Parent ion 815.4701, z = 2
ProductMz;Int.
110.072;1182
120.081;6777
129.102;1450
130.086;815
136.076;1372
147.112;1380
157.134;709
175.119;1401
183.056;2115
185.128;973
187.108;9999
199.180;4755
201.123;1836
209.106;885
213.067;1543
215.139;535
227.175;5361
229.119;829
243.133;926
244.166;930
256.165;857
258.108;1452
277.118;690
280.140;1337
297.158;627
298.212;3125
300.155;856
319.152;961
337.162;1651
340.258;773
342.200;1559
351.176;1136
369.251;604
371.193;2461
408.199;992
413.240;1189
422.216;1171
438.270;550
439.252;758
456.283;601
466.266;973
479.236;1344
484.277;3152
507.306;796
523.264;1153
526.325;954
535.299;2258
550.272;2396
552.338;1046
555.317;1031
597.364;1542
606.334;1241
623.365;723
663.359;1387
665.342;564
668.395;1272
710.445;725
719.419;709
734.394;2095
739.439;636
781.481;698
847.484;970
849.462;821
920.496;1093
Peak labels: 110.07 immonium H, 187.11 y2, 199.18 a2, 227.18 b2, 256.17 int LAA, 258.11 int AAD, 280.14 int AAH, 297.16 y3-H2O, 298.21 b3, 300.16 int ADL, 337.16 int HAQ, 342.20 int DLL, 351.18 int AAAH, 369.25 b4, 371.19 int LAAD, 408.20 int AHAQ, 413.24 int ADLL, 456.28 a5, 466.27 b5-H2O, 484.28 b5, 523.26 y5, 597.36 b6, 665.34 y7, 710.45 b7, 781.48 b8, 849.46 y9, 920.50 y10
Peptide: LLAADLLALAAAHAQPA, 0.99
Mods: none
Formula: C74H124N20O21
Error: +0.4 ppm
Backbone bonds with an ion: 10 of 16
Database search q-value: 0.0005
Neutral mass: 1628.926 Da
Peptide ends: one end was not made by the enzyme
Order not shown by the fragments: L9-A10, H13-Q15, P16-A17

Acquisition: Species listed for the study: Spodoptera frugiperda and Trichoplusia ni. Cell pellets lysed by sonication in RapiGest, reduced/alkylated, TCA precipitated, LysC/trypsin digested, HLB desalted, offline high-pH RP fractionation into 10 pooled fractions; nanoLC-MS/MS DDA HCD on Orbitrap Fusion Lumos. Sample details: strain: Sf21; material: cells; extract: tryptic peptides, high pH reversed-phase prefractionated; method: MaxQuant Andromeda peak list, HCD FTMS. The digesting enzyme was trypsin. Where isotope peaks gave a fragment's charge, it was converted to its singly charged m/z.